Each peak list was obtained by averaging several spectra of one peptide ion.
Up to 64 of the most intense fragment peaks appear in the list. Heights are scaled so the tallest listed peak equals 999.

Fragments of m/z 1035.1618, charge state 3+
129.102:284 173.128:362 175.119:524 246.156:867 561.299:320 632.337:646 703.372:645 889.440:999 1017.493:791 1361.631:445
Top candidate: ENAKC(cam)QNSKLEAAVAQSEQQGEAALSDAR [0.90]
Formula: C124H207N41O50S; Calculated mass: 3102.4636 Da; Share of listed intensity explained: 89%; Bond coverage: 8 of 28; Residues the ladder does not order: E1-Q16, S17-Q19, G21-E22, L25-D27
Fragment matches: [(175.119, "y1"), (246.156, "y2"), (561.299, "y5"), (632.337, "y6"), (703.372, "y7"), (889.440, "y9"), (1017.493, "y10"), (1361.631, "y13")]

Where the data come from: The sample under study is from Homo sapiens. The peptide ions were fragmented by HCD.